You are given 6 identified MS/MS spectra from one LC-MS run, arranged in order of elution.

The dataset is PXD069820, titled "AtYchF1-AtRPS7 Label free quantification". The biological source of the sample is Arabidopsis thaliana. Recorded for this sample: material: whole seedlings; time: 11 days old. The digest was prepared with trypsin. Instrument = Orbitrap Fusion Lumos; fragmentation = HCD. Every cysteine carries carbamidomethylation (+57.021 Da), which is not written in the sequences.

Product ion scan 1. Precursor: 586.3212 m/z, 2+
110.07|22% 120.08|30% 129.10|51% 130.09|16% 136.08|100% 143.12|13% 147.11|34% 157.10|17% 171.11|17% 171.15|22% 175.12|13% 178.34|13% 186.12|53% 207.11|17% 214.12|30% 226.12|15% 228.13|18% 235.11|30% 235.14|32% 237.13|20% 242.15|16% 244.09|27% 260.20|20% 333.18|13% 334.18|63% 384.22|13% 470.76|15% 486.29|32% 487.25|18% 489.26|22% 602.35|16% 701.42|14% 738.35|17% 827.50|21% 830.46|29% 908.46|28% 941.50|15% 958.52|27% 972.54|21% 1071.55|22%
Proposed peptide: NVQEVLGVGEK
How sure: confident
Matched peaks: 129.10 is y1-H2O+, 130.09 is y1-NH3+, 147.11 is y1+, 186.12 is a2+, 214.12 is b2+, 333.18 is y3+, 470.76 is y9-H2O++, 489.26 is y5+, 602.35 is y6+, 701.42 is y7+, 830.46 is y8+, 941.50 is y9-NH3+, 958.52 is y9+

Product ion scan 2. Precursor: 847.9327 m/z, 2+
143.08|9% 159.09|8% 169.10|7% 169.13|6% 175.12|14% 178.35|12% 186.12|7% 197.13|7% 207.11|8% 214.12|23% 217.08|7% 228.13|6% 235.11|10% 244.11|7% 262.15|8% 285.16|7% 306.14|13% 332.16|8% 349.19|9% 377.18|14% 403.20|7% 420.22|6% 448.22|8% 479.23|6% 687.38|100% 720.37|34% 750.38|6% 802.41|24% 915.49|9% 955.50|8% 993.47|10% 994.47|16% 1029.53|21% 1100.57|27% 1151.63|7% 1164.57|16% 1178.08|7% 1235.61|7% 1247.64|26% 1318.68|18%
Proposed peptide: AAAYAFANIDPTNISR
How sure: confident
Matched peaks: 143.08 is b2+, 175.12 is y1+, 186.12 is a3+, 207.11 is int AY-CO, 214.12 is b3+, 228.13 is int NI, 235.11 is int AY, 262.15 is y2+, 306.14 is int AAY, 349.19 is a4+, 377.18 is b4+, 420.22 is a5+, 448.22 is b5+, 687.38 is y6+, 802.41 is y7+, 915.49 is y8+, 1029.53 is y9+, 1100.57 is y10+, 1247.64 is y11+, 1318.68 is y12+

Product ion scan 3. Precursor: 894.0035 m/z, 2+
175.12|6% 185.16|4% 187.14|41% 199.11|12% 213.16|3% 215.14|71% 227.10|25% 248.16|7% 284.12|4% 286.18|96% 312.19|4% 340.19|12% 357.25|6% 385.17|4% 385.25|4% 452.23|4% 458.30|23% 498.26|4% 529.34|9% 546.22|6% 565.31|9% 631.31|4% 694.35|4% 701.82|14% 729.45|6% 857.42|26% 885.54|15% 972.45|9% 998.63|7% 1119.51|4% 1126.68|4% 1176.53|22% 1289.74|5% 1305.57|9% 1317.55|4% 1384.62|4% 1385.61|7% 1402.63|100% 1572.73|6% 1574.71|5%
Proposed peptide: ASPELYQIGVTVAPITK
How sure: fairly confident
Matched peaks: 248.16 is y2+, 385.17 is b4+, 458.30 is y4+, 498.26 is b5+, 529.34 is y5+, 729.45 is y7+, 885.54 is y9+, 998.63 is y10+, 1126.68 is y11+, 1289.74 is y12+
Probable co-eluting peptide: TIAVPEGFDYELYNR, 2+, precursor 893.94. Ions: 175.12 is y1+, 215.14 is b2+, 286.18 is b3+, 385.25 is b4+, 452.23 is y3+, 565.31 is y4+, 694.35 is y5+, 857.42 is y6+, 972.45 is y7+, 1119.51 is y8+, 1176.53 is y9+, 1305.57 is y10+, 1402.63 is y11+, 1572.73 is y13+

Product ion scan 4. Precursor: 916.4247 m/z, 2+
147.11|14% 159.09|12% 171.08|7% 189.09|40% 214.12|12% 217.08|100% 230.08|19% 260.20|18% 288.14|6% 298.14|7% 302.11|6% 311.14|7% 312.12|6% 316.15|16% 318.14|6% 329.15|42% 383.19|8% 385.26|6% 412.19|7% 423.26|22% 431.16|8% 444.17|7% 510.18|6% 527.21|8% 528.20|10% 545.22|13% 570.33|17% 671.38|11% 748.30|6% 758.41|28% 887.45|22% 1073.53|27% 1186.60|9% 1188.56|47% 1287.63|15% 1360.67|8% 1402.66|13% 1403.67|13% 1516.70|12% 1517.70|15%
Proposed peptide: SEVNDVDWESTFYLK
How sure: confident
Matched peaks: 147.11 is y1+, 159.09 is imm W, 189.09 is a2+, 214.12 is int VN, 217.08 is b2+, 230.08 is int ND, 260.20 is y2+, 298.14 is b3-H2O+, 302.11 is int DW, 311.14 is int FY, 316.15 is b3+, 329.15 is int VND, 412.19 is b4-H2O+, 423.26 is y3+, 431.16 is int DWE, 444.17 is int NDVD, 527.21 is b5-H2O+, 528.20 is b5-NH3+, 545.22 is b5+, 570.33 is y4+, 671.38 is y5+, 758.41 is y6+, 887.45 is y7+, 1073.53 is y8+, 1188.56 is y9+, 1287.63 is y10+, 1402.66 is y11+, 1403.67 is y11+ isotope, 1516.70 is y12+, 1517.70 is y12+ isotope

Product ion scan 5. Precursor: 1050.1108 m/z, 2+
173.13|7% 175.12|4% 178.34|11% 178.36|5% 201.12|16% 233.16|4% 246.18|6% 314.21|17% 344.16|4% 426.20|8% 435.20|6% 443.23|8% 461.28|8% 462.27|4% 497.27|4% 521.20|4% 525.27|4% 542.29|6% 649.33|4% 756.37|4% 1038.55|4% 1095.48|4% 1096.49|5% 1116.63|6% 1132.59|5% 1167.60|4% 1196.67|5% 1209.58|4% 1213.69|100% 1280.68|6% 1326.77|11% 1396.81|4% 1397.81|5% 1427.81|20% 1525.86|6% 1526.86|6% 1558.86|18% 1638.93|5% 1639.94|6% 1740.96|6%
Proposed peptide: SLLFIESADRPGLLVELVK
How sure: fairly confident
Matched peaks: 173.13 is a2+, 201.12 is b2+, 246.18 is y2+, 314.21 is b3+, 461.28 is b4+, 1132.59 is b10+, 1396.81 is y13+, 1397.81 is y13+ isotope, 1525.86 is y14+, 1526.86 is y14+ isotope, 1638.93 is y15+, 1639.94 is y15+ isotope, 1740.96 is b16+

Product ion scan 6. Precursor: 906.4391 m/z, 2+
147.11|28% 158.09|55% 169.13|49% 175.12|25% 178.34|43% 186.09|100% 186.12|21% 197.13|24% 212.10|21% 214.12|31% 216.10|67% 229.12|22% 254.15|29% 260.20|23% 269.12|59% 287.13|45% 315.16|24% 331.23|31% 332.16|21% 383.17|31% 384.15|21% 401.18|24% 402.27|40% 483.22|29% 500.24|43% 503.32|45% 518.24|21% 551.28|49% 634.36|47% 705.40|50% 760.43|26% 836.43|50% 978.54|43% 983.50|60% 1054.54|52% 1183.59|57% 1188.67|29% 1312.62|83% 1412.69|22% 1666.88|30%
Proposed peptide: NATNVEEAFMAMTAAIK
How sure: confident
Matched peaks: 147.11 is y1+, 158.09 is a2+, 186.09 is b2+, 186.12 is int NV-CO, 214.12 is int NV, 216.10 is int TN, 229.12 is int VE, 260.20 is y2+, 269.12 is b3-H2O+, 287.13 is b3+, 315.16 is int TNV, 331.23 is y3+, 383.17 is b4-H2O+, 384.15 is b4-NH3+, 401.18 is b4+, 402.27 is y4+, 483.22 is b5-NH3+, 500.24 is b5+, 503.32 is y5+, 634.36 is y6+, 705.40 is y7+, 836.43 is y8+, 983.50 is y9+, 1054.54 is y10+, 1183.59 is y11+, 1312.62 is y12+